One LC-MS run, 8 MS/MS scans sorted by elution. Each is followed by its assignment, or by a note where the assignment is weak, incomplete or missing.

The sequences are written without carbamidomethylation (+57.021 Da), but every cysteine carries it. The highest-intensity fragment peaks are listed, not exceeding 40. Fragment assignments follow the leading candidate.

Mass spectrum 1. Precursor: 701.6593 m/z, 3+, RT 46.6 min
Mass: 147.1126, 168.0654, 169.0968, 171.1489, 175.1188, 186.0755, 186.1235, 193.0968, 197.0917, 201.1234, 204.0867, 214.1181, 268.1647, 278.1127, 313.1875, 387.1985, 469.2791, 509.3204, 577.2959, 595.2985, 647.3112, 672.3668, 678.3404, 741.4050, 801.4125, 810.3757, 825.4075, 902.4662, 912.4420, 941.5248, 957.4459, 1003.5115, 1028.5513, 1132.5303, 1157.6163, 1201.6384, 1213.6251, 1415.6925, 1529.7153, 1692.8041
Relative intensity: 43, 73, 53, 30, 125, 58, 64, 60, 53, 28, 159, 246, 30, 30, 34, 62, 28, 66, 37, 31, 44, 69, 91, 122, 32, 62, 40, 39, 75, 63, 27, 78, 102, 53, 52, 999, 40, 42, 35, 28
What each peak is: 147.1126 is y1+ +K | 509.3204 is y4+ +PHK | 214.1181 is b2+ +VN | 313.1875 is b3+ +V | 741.4050 is y6-H3PO4+ | 941.5248 is y8-H3PO4+ | 1028.5513 is y9-H3PO4+ | 1213.6251 is y11-H3PO4+ | 647.3112 is y11-H2O++ | 1415.6925 is y13-H3PO4+ | 1529.7153 is y14-H3PO4+ | 1692.8041 is y15-H3PO4+ | 197.0917 is b2-NH3+ | 186.1235 is a2+
Possible sequences:
1. VNVYNSDNASTVYS[+79.9663]PHKK | firm

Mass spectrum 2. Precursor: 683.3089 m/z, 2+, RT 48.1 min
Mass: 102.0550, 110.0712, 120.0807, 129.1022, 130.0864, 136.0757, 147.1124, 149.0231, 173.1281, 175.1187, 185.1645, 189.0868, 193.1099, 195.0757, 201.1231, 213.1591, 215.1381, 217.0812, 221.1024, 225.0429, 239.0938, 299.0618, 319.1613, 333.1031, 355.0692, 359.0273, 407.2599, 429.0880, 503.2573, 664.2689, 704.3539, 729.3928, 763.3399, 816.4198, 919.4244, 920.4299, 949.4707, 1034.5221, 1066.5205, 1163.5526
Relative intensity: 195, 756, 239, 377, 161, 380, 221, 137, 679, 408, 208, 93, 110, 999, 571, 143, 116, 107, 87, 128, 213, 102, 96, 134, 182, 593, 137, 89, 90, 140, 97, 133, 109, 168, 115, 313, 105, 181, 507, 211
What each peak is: 175.1187 is y1+ +R | 503.2573 is y4+ +QEA | 949.4707 is y8+ | 1163.5526 is y10-CH4SO+ | 102.0550 is immonium E | 110.0712 is immonium H | 120.0807 is immonium F
Possible sequences:
1. HMM[+15.9949]AFIDQEAR via the M+1 peak | tentative
2. HM[+15.9949]MAFIDQEAR via the M+1 peak | speculative
These differ only in where the modification sits.

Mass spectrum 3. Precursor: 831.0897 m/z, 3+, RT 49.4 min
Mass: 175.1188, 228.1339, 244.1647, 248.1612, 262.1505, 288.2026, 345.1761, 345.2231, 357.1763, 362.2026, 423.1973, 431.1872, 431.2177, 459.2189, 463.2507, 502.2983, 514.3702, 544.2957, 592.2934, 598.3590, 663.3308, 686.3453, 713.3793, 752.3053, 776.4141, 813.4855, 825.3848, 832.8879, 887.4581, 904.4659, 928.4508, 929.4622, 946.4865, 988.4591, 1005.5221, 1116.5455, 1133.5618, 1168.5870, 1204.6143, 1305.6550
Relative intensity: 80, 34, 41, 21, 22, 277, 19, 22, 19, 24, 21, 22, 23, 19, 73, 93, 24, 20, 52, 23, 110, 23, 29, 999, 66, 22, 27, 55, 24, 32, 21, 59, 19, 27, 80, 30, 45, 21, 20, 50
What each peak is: 248.1612 is y2+ +TK | 362.2026 is y3+ +N | 463.2507 is y4+ +T | 592.2934 is y5+ +E | 663.3308 is y6+ +A | 776.4141 is y7+ +L | 904.4659 is y8+ +Q | 1005.5221 is y9+ +T | 1133.5618 is y10+ +Q | 1204.6143 is y11+ +A | 1305.6550 is y12+ +T | 598.3590 is b5+ | 713.3793 is b6+ +D | 929.4622 is b8+ +TD | 345.1761 is y3-NH3+ | 887.4581 is y8-NH3+ | 1116.5455 is y10-NH3+ | 988.4591 is y18-NH3++ | 1168.5870 is b10-H2O+ | 357.1763 is internal QQ[+0.9840]V
Possible sequences:
1. KIQQ[+0.9840]VDTDKETAQTQLAETNTK | tentative
2. KIQ[+0.9840]QVDTDKETAQTQLAETNTK | tentative
These differ only in where the modification sits.

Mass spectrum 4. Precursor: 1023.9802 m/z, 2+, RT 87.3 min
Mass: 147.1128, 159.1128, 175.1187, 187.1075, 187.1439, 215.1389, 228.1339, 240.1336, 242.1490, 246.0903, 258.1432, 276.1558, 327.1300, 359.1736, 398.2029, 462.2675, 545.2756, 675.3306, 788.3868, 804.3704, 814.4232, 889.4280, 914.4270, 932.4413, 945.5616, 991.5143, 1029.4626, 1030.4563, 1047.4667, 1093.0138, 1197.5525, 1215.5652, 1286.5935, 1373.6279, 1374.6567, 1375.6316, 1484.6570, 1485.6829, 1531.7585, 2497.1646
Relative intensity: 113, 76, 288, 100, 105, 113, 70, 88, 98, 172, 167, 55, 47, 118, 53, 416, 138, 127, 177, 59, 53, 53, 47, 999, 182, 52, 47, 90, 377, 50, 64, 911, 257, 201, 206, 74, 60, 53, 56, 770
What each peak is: 175.1187 is y1+ +R | 462.2675 is y4+ +LSS | 788.3868 is y7+ +PND | 932.4413 is y9+ +GS | 1047.4667 is y10+ +N[+0.9840] | 1215.5652 is y12+ +PA | 1286.5935 is y13+ +A | 1373.6279 is y14+ +S | 187.1075 is b2+ +SV | 545.2756 is b5+ +MNL | 914.4270 is y9-H2O+ | 1029.4626 is y10-H2O+ | 1197.5525 is y12-H2O+ | 1484.6570 is y15-NH3+ | 159.1128 is a2+ | 228.1339 is internal NL | 240.1336 is internal APA | 242.1490 is internal LQ | 246.0903 is internal MN | 327.1300 is internal PND | 359.1736 is internal MNL
Possible sequences:
1. SVMNLQSAPAN[+0.9840]GSPNDLSSR via the M+1 peak | fair

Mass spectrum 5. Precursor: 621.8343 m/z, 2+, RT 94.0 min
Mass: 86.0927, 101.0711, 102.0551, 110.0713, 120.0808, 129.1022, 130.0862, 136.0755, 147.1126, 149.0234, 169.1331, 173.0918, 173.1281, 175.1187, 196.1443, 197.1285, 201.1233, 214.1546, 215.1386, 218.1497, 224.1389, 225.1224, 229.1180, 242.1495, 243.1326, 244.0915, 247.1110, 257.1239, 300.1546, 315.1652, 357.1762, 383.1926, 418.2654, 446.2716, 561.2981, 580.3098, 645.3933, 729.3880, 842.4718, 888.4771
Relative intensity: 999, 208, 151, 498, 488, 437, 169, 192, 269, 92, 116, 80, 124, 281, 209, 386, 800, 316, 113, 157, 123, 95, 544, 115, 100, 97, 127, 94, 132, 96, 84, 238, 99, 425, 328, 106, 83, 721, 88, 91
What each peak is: 175.1187 is y1+ +R | 446.2716 is y4+ +GTL | 561.2981 is y5+ +N[+0.9840] | 729.3880 is y7+ +PA | 842.4718 is y8+ +L | 229.1180 is b2+ +DL | 300.1546 is b3+ +A | 383.1926 is b4-H2O+ | 201.1233 is a2+ | 244.0915 is internal AN[+0.9840]G
Possible sequences:
1. DLATLPAN[+0.9840]GTLR | firm

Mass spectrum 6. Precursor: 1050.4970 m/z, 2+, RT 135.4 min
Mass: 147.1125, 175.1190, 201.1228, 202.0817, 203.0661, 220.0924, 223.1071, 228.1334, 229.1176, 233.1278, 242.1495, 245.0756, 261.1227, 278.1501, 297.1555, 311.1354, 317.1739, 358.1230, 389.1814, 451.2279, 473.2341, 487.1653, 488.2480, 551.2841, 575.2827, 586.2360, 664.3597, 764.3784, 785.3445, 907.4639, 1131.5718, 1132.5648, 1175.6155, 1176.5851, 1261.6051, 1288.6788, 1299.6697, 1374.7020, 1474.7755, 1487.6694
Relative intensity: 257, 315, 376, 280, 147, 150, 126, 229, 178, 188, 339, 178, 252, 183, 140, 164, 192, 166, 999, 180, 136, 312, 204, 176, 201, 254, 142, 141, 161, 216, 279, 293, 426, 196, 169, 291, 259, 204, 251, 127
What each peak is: none made
Possible sequences: unidentified

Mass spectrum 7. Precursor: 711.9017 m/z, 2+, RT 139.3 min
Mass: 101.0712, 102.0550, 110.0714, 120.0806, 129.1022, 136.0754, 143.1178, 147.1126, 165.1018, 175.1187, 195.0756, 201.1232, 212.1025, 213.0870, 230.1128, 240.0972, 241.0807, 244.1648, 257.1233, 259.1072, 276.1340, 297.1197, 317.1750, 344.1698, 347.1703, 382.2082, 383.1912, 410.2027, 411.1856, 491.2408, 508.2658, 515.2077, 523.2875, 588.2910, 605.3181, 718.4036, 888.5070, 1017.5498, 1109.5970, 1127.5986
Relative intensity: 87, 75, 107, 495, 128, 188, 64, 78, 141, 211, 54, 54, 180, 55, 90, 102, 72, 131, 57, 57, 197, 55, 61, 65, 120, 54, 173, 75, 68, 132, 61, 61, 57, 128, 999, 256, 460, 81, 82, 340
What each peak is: 147.1126 is y1+ +K | 244.1648 is y2+ +P | 276.1340 is b2+ +FQ | 347.1703 is b3+ +A | 129.1022 is y1-H2O+ | 259.1072 is b2-NH3+ | 101.0712 is immonium Q | 120.0806 is immonium F
Possible sequences:
1. FQALFTSGTLLPK | tentative

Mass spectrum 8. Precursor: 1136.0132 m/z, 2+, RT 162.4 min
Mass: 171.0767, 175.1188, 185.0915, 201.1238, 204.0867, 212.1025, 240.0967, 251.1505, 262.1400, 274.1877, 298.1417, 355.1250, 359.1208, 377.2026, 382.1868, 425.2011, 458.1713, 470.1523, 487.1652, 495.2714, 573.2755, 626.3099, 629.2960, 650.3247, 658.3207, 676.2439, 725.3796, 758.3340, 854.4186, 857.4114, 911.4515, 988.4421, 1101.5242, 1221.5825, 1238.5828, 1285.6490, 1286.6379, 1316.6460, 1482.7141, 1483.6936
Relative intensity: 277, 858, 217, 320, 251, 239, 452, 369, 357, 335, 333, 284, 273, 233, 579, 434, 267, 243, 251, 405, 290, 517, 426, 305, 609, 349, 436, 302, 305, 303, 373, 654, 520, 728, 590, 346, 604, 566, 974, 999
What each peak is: 262.1400 is y2+ +DK | 425.2011 is y3+ +Y | 629.2960 is y5+ +GF | 758.3340 is y6+ +E | 857.4114 is y7+ +V | 988.4421 is y8+ +M | 1101.5242 is y9+ +L | 1238.5828 is y10+ +H | 1482.7141 is y12+ +PF | 676.2439 is b6+ | 1221.5825 is y10-NH3+ | 171.0767 is b2-H2O+ | 359.1208 is internal QDD | 382.1868 is internal PFH | 495.2714 is internal IPFH | 626.3099 is internal PFHLM | 725.3796 is internal PFHLMV
Possible sequences:
1. STEQDDIPFHLMVEGFYDK | firm

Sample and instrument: Source species: Schistosoma mansoni. Experimental condition: material: male posterior third (back end); time: adult, 45 days after mouse infection; sex: male. Cleavage enzyme: trypsin.